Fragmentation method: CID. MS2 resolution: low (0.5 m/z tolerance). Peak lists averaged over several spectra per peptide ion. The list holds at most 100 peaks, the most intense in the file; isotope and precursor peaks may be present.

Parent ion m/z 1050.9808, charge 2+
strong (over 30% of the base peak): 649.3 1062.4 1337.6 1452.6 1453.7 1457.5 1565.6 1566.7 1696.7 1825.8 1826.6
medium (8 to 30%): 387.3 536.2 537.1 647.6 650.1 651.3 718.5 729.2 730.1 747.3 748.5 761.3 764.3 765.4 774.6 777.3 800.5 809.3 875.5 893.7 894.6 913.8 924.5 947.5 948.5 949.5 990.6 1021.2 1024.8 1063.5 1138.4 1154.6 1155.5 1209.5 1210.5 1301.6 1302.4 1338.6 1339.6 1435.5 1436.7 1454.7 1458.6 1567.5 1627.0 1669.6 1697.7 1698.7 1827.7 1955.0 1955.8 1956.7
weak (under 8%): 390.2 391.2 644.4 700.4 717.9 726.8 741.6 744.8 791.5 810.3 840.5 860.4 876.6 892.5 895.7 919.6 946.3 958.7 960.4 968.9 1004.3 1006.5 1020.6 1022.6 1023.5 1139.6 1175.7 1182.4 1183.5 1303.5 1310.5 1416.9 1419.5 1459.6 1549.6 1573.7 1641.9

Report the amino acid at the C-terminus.
Lysine, written K.

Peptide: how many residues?
Its length is 17 residues.

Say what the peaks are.
m/z 536.2: y4
m/z 649.3: y5
m/z 764.3: y6
m/z 892.5: y7
m/z 1154.6: y9
m/z 1301.6: y10
m/z 1457.5: y11
m/z 729.2: y11^2
m/z 644.4: b6
m/z 947.5: b8
m/z 1062.4: b9
m/z 1209.5: b10
m/z 1337.6: b11
m/z 1452.6: b12
m/z 726.8: b12^2
m/z 1565.6: b13
m/z 1696.7: b14
m/z 1825.8: b15
m/z 747.3: y6-NH3
m/z 949.5: y15-H2O^2
m/z 1435.5: b12-NH3
m/z 537.1: y4 M+1
m/z 765.4: y6 M+1
m/z 948.5: b8 M+1
m/z 1063.5: b9 M+1
m/z 1155.5: y9 M+1
m/z 1210.5: b10 M+1
m/z 1302.4: y10 M+1
m/z 1338.6: b11 M+1
m/z 1436.7: b12-NH3 M+1
m/z 1453.7: b12 M+1
m/z 1458.6: y11 M+1
m/z 1566.7: b13 M+1
m/z 1697.7: b14 M+1

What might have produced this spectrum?
GQETLDRFDFQDLMEEK
Confidence in the match: very strong

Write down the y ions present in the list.
y4, y5, y6, y7, y9, y10 and y11.

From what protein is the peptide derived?
Probable ATP-dependent transporter SufC (sufC, P77499), residues 111 to 127.